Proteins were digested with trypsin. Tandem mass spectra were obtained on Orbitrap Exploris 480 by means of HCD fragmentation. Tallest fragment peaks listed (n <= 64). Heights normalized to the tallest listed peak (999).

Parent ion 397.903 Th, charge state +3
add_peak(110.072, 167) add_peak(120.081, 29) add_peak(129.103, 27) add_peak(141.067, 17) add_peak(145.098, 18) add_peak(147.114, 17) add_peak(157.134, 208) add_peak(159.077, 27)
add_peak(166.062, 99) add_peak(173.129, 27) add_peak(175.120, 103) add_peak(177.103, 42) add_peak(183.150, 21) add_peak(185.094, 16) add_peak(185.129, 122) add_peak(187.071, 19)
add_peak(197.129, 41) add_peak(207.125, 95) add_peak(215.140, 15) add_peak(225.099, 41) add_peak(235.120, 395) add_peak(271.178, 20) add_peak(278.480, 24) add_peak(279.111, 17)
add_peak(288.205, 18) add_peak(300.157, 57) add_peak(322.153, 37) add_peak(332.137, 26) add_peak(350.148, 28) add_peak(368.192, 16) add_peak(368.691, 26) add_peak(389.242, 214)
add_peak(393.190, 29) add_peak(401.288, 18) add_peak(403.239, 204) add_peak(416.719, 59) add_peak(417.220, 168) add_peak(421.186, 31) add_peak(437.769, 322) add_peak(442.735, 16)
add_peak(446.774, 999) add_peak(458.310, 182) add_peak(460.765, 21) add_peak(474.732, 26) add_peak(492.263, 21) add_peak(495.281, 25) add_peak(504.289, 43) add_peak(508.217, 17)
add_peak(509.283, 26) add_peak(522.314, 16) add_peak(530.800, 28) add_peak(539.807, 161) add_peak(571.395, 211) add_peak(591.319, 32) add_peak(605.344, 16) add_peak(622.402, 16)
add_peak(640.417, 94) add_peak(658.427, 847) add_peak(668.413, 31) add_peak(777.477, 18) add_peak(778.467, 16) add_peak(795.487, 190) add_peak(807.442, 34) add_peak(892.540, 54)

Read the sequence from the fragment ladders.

In neutral form, the 3+ precursor at m/z 397.903 has a mass of 1190.687 Da.

y-ion ladder, read starting at the C-terminus, from H2O plus a proton (19.018):
y1 175.120: +156.102 = R
y2 288.205: +113.085 = L/I
y3 401.288: +113.083 = L/I
y4 458.310: +57.022 = G
y5 571.395: +113.085 = L/I
y6 658.427: +87.032 = S
y7 795.487: +137.060 = H
y8 892.540: +97.053 = P
Between the last y ion and the whole peptide (MH+): 299.15 = possibly L/I + W

b-ion ladder, read starting at the N-terminus, from a single proton (1.007):
b2 185.129: +184.122 = possibly A + L/I
b3 300.157: +115.028 = D

The steps fix <184.122>DPHSLGLLR, where a mass stands for residues that they leave open. L = Leu or Ile.

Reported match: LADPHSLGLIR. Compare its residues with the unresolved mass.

184.122: LA, 184.121 by calculation
The peptide's calculated mass is 1190.677 Da.

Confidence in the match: 99%
Fragment ions: 110.072 is H immonium | 157.134 is a2 | 159.077 is AD-CO internal | 175.120 is y1 | 185.129 is b2 | 187.071 is AD internal | 207.125 is PH-CO internal | 225.099 is HS internal | 235.120 is PH internal | 271.178 is y2-NH3 | 288.205 is y2 | 300.157 is b3 | 322.153 is PHS internal | 350.148 is DPH internal | 389.242 is y7-H2O++ | 401.288 is y3 | 421.186 is ADPH internal | 437.769 is y8-H2O++ | 446.774 is y8++ | 458.310 is y4 | 495.281 is y9-H2O++ | 504.289 is y9++ | 530.800 is y10-H2O++ | 539.807 is y10++ | 571.395 is y5 | 605.344 is PHSLGL internal | 640.417 is y6-H2O | 658.427 is y6 | 777.477 is y7-H2O | 778.467 is y7-NH3 | 795.487 is y7 | 892.540 is y8